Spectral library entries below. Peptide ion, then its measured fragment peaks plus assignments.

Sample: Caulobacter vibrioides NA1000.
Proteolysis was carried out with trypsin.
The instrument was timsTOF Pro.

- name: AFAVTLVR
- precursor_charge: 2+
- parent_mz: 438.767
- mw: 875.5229
#mz | RelativeIntensity | Ion
658.424 | 999 | y6
488.319 | 316 | y4
587.385 | 305 | y5
659.452 | 47 | 
583.341 | 42 | 
658.453 | 40 | 
632.350 | 33 | 
658.389 | 31 | 
805.488 | 30 | y7
569.369 | 29 | y5-H2O
223.132 | 29 | 
367.799 | 28 | 
272.162 | 27 | 
388.266 | 27 | 
614.395 | 27 | 
290.147 | 24 | b3
650.371 | 24 | 
287.609 | 22 | 
658.488 | 20 | 
767.471 | 19 | 
219.111 | 18 | b2
641.385 | 17 | y6-NH3
746.431 | 17 | 
220.110 | 16 | 
445.245 | 16 | 
816.477 | 15 | 
310.785 | 15 | 
640.435 | 14 | 
254.105 | 14 | 
420.190 | 14 | 
503.287 | 14 | 
280.141 | 13 | 
285.151 | 13 | 
385.250 | 13 | 
274.183 | 13 | y2
649.363 | 13 | 
694.371 | 13 | 
708.365 | 13 | 
219.120 | 13 | 
258.165 | 12 | 
266.076 | 12 | 
471.287 | 12 | y4-NH3
501.331 | 12 | 
693.402 | 12 | 
603.352 | 12 | b6
278.810 | 12 | 
290.783 | 12 | 
669.413 | 12 | 
739.413 | 12 | 
525.382 | 12 | 
570.346 | 12 | y5-NH3
235.179 | 11 | 
316.846 | 11 | 
453.283 | 11 | 
634.367 | 11 | 
635.588 | 11 | 
815.487 | 11 | 
444.283 | 11 | 
522.302 | 11 | 
651.322 | 11 | 
338.188 | 10 | 
432.253 | 10 | 
488.348 | 10 | 
//
Confidence: 0.98

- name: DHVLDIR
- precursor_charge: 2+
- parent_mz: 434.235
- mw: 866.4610
#mz | RelativeIntensity | Ion
615.380 | 999 | y5
288.200 | 894 | y2
516.314 | 739 | y4
253.091 | 644 | b2
352.161 | 375 | b3
752.436 | 210 | y6
580.273 | 183 | b5
406.183 | 171 | 
379.198 | 151 | 
559.269 | 121 | 
516.257 | 120 | 
465.245 | 113 | b4
629.345 | 108 | 
400.229 | 105 | 
427.186 | 94 | 
413.187 | 86 | 
255.096 | 83 | 
799.442 | 82 | 
499.291 | 81 | y4-NH3
235.079 | 80 | b2-H2O
304.161 | 79 | 
386.211 | 75 | y3-NH3
315.208 | 62 | 
599.362 | 62 | 
572.233 | 57 | 
672.360 | 54 | 
625.362 | 54 | 
225.097 | 50 | a2
425.720 | 49 | prec-NH3++
353.151 | 48 | 
371.189 | 48 | 
404.226 | 48 | 
296.105 | 47 | 
562.260 | 47 | b5-H2O
328.187 | 46 | int. VLD
643.265 | 45 | 
254.088 | 45 | 
328.158 | 45 | 
387.176 | 45 | 
334.149 | 41 | b3-H2O
369.644 | 40 | 
366.812 | 40 | 
403.236 | 40 | y3
615.446 | 39 | 
229.116 | 36 | int. LD
253.074 | 35 | 
597.369 | 35 | y5-H2O
350.099 | 35 | 
467.215 | 35 | 
646.332 | 35 | 
343.197 | 34 | 
465.225 | 34 | 
269.102 | 33 | 
437.282 | 33 | 
549.306 | 33 | 
381.142 | 33 | 
254.489 | 32 | 
288.213 | 32 | 
336.164 | 32 | 
368.226 | 32 | 
388.161 | 32 | 
499.280 | 32 | 
235.087 | 31 | 
353.791 | 31 | 
//
Confidence: 0.98

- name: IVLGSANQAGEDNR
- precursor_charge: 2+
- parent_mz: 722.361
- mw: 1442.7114
#mz | RelativeIntensity | Ion
896.419 | 999 | 
616.786 | 890 | 
661.293 | 887 | y6
903.396 | 702 | y8
590.250 | 579 | y5
616.287 | 500 | y12++
655.384 | 376 | b7
743.613 | 376 | 
1118.487 | 373 | y11
604.298 | 369 | 
569.500 | 348 | 
602.808 | 337 | 
1232.566 | 333 | 
604.045 | 304 | 
724.227 | 290 | 
590.277 | 286 | 
479.202 | 282 | y9-NH3++
541.334 | 282 | b6
769.346 | 282 | 
486.680 | 268 | 
896.434 | 268 | 
607.291 | 253 | y12-H2O++
676.441 | 253 | 
770.331 | 235 | 
894.963 | 235 | 
436.213 | 232 | 
483.238 | 228 | 
656.639 | 228 | 
696.534 | 228 | 
394.155 | 224 | 
590.769 | 224 | 
657.288 | 221 | 
724.304 | 210 | 
600.283 | 206 | 
253.134 | 203 | 
675.404 | 203 | 
718.376 | 203 | 
704.842 | 199 | 
718.944 | 199 | 
452.296 | 195 | 
604.504 | 195 | 
724.790 | 195 | 
669.753 | 192 | 
679.278 | 192 | 
697.015 | 192 | 
1027.406 | 192 | 
590.596 | 188 | 
944.450 | 188 | 
711.356 | 185 | 
942.431 | 185 | 
513.211 | 181 | 
289.160 | 177 | y2
443.226 | 177 | 
383.251 | 174 | 
650.837 | 174 | 
827.482 | 174 | 
848.873 | 174 | 
213.158 | 166 | b2
596.793 | 166 | 
811.860 | 159 | 
846.885 | 159 | 
284.083 | 156 | 
610.358 | 156 | 
657.820 | 156 | 
//
Confidence: 0.99